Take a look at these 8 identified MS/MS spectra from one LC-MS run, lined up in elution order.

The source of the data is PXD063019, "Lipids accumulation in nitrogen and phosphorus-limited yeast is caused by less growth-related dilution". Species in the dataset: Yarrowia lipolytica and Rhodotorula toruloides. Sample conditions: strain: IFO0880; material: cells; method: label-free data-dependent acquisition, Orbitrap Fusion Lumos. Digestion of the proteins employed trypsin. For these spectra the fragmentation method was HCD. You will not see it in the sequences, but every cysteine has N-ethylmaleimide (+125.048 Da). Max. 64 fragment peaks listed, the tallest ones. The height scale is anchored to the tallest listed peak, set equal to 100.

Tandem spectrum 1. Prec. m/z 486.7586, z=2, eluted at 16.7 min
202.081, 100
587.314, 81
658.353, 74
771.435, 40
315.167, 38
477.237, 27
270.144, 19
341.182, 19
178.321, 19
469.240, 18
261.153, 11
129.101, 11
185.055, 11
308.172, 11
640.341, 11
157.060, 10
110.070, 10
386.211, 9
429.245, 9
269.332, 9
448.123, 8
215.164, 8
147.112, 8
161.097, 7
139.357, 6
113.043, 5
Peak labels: 147.112 y1 +K, 261.153 y2 +N, 429.245 y4 +PA, 587.314 y6 +TG, 658.353 y7 +A, 771.435 y8 +L, 202.081 b2 +SN, 315.167 b3 +L, 129.101 y1-18, 640.341 y7-18, 185.055 b2-17, 469.240 b5-18
Peptide: SNLATGPANK [99%]

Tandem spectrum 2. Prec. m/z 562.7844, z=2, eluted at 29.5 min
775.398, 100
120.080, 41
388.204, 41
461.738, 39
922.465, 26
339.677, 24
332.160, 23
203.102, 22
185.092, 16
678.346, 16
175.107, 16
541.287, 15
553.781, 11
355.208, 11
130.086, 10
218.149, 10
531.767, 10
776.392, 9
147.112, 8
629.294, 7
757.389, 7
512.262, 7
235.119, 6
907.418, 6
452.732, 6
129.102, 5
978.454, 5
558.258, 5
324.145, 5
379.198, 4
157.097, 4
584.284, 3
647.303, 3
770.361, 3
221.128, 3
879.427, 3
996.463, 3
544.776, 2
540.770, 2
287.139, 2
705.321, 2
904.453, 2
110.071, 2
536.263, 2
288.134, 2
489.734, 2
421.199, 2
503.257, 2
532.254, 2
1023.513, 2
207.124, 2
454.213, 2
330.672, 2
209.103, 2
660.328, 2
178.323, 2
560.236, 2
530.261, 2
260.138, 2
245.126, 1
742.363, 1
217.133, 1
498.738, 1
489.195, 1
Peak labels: 147.112 y1 +K, 218.149 y2 +A, 355.208 y3 +H, 541.287 y4 +W, 678.346 y5 +H, 339.677 y5^2, 775.398 y6 +P, 388.204 y6^2, 922.465 y7 +F, 461.738 y7^2, 1023.513 y8 +T, 512.262 y8^2, 203.102 b2 +TT, 584.284 b5 +FPH, 770.361 b6 +W, 907.418 b7 +H, 454.213 b7^2, 978.454 b8 +A, 489.734 b8^2, 129.102 y1-18, 130.086 y1-17, 503.257 y8-18^2, 185.092 b2-18, 332.160 b3-18, 175.107 a2, 742.363 a6, 879.427 a7, 553.781 precursor-18^2, 207.124 PH-28 internal, 209.103 HA internal, 217.133 FP-28 internal, 235.119 PH internal, 245.126 FP internal, 324.145 HW internal, 421.199 PHW internal, 558.258 PHWH internal, 629.294 PHWHA internal, 110.071 imm(H), 120.080 imm(F)
Peptide: TTFPHWHAK [99%]

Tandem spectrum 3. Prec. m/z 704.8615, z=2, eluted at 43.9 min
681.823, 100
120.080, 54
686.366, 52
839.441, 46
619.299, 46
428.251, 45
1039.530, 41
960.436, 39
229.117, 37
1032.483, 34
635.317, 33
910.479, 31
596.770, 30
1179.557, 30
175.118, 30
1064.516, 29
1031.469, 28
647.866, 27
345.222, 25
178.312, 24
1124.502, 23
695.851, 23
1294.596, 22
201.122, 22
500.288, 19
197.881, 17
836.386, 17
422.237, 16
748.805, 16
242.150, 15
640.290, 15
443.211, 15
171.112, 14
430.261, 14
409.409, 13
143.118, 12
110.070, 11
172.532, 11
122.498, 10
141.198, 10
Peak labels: 175.118 y1 +R, 345.222 y3 +LG, 839.441 y7, 910.479 y8 +A, 1039.530 y9 +E, 242.150 b3 +AGL, 836.386 b8, 1064.516 b10 +LD, 695.851 precursor-18^2, 110.070 imm(H)
Peptide: AGLQEAHELDLGR [99%]

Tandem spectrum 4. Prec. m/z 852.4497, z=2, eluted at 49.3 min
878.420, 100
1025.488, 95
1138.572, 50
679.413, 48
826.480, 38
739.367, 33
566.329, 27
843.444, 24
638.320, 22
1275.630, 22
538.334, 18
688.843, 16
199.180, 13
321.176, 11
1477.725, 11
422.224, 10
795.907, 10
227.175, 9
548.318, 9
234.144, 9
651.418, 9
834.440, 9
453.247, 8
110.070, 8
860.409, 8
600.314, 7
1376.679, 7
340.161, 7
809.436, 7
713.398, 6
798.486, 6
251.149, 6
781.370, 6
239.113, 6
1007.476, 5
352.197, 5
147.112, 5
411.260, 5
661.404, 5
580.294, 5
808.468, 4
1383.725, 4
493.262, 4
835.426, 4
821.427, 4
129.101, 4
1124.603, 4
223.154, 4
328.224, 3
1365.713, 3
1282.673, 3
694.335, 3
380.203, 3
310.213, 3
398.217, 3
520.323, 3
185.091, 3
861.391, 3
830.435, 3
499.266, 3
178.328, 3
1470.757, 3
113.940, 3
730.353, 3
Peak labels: 147.112 y1 +K, 234.144 y2 +S, 321.176 y3 +S, 422.224 y4 +T, 493.262 y5 +A, 580.294 y6 +S, 694.335 y7 +N, 781.370 y8 +S, 878.420 y9 +P, 1025.488 y10 +F, 1138.572 y11 +L, 1275.630 y12 +H, 638.320 y12^2, 1376.679 y13 +T, 688.843 y13^2, 1477.725 y14 +T, 739.367 y14^2, 795.907 y15^2 +I, 227.175 b2 +II, 328.224 b3 +T, 566.329 b5 +TH, 679.413 b6 +L, 826.480 b7 +F, 1124.603 b10 +PSN, 1282.673 b12 +SA, 1383.725 b13 +T, 1470.757 b14 +S, 129.101 y1-18, 860.409 y9-18, 861.391 y9-17, 1007.476 y10-18, 310.213 b3-18, 411.260 b4-18, 548.318 b5-18, 661.404 b6-18, 808.468 b7-18, 1365.713 b13-18, 199.180 a2, 538.334 a5, 651.418 a6, 798.486 a7, 843.444 precursor-18^2, 185.091 PS internal, 223.154 HL-28 internal, 239.113 TH internal, 251.149 HL internal, 340.161 TTH internal, 352.197 THL internal, 398.217 HLF internal, 453.247 ITTH internal, 499.266 THLF internal, 110.070 imm(H)
Peptide: IITTHLFPSNSATSSK [99%]

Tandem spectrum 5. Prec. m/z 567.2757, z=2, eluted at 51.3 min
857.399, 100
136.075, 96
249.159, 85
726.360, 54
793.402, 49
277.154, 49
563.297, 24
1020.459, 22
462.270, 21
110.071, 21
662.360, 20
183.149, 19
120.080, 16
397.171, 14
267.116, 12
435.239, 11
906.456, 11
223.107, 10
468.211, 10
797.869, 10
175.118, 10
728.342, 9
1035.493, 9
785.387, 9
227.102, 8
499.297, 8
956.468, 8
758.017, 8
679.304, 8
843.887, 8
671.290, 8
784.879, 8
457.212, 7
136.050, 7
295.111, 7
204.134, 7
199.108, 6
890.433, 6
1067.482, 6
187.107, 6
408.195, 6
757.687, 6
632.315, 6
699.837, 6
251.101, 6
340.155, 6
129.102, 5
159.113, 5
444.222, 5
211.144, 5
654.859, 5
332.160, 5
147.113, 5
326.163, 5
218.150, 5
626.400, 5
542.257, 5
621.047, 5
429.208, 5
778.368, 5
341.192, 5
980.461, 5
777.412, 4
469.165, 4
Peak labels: 175.118 y1 +R, 435.239 y3 +LM[Oxidation], 563.297 y4 +Q, 726.360 y5 +Y, 857.399 y6 +M, 429.208 y6^2, 1020.459 y7 +Y, 277.154 b2 +LY, 408.195 b3 +M, 499.297 y4-64, 662.360 y5-64, 793.402 y6-64, 956.468 y7-64, 249.159 a2, 267.116 YM-28 internal, 295.111 YM internal, 136.075 imm(Y)
Peptide: LYMYQLM[Oxidation]R [99%]

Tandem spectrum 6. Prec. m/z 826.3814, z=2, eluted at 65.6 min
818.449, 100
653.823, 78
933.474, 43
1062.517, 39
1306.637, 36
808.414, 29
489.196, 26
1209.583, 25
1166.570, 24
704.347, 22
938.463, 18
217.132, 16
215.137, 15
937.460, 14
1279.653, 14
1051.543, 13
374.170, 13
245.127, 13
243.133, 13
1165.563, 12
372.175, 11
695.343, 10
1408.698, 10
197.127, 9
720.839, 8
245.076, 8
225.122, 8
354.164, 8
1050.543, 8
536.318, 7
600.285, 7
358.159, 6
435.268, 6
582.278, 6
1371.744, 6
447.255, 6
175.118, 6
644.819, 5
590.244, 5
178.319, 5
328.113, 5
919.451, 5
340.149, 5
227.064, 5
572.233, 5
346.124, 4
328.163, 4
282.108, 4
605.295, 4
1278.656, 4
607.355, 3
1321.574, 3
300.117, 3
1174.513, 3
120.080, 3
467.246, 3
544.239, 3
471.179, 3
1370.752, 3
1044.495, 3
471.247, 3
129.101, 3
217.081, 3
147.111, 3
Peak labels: 175.118 y1 +R, 435.268 y3 +FI, 536.318 y4 +T, 607.355 y5 +A, 818.449 y7 +PN, 933.474 y8 +D, 467.246 y8^2, 1062.517 y9 +E, 1209.583 y10 +F, 605.295 y10^2, 1306.637 y11 +P, 653.823 y11^2, 704.347 y12^2 +T, 245.076 b2 +ED, 346.124 b3 +T, 590.244 b5 +PF, 644.819 y11-18^2, 695.343 y12-18^2, 227.064 b2-18, 328.113 b3-18, 572.233 b5-18, 217.081 a2, 217.132 PF-28 internal, 245.127 PF internal, 374.170 PFE internal, 489.196 PFED internal, 120.080 imm(F)
Peptide: EDTPFEDPNATFIR [99%]
Another precursor seems to contribute: EIELDIEPTYTAQK (2+, m/z 825.42): 147.111 y1, 243.133 b2, 372.175 b3, 447.255 y4, 600.285 b5, 808.414 y7, 937.460 y8, 1050.543 y9, 1165.563 y10, 1278.656 y11

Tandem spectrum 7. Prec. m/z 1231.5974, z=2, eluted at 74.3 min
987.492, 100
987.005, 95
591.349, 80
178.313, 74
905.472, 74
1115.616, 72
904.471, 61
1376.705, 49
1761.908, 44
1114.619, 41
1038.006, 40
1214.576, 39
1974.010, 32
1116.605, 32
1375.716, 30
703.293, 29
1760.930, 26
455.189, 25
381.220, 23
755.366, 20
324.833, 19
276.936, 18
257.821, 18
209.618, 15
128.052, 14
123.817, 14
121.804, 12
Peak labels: 381.220 y3 +SFK, 591.349 y5 +PI, 904.471 y8 +PDT, 1114.619 y10 +PL, 1375.716 y13 +SSS, 703.293 b8
Peptide: ASGSSTPDPSSLSSSPLPDTPISFK [90%]

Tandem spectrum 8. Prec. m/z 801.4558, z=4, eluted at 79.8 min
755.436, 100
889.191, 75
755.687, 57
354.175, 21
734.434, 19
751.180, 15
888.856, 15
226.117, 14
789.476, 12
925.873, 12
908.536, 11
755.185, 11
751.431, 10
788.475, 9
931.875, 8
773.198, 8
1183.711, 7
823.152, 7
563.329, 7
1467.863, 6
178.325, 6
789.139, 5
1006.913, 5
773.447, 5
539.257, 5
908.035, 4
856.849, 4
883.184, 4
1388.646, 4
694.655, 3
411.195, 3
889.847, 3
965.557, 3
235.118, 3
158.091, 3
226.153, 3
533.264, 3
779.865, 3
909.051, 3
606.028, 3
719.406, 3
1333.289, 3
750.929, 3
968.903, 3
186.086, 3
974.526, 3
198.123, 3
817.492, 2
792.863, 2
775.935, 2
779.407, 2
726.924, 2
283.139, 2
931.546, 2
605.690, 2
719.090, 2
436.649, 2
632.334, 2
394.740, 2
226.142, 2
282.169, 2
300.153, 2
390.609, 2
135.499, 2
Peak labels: 563.329 y5, 282.169 y5^2, 788.475 y7 +PK, 394.740 y7^2, 1467.863 y14, 734.434 y14^2, 908.035 y17^2 +PHL, 605.690 y17^3, 719.090 y20^3 +ILN, 789.139 y22^3 +PI, 888.856 y25^3 +PTT, 931.546 y26^3 +Q, 755.185 y28^4 +PQ, 186.086 b2 +NA, 283.139 b3 +P, 411.195 b4 +Q, 539.257 b5 +Q, 158.091 a2, 606.028 y17^3 iso1, 789.476 y22^3 iso1
Peptide: NAPQQPTTPIILNPHLPPLSATLPKPPPPR [90%]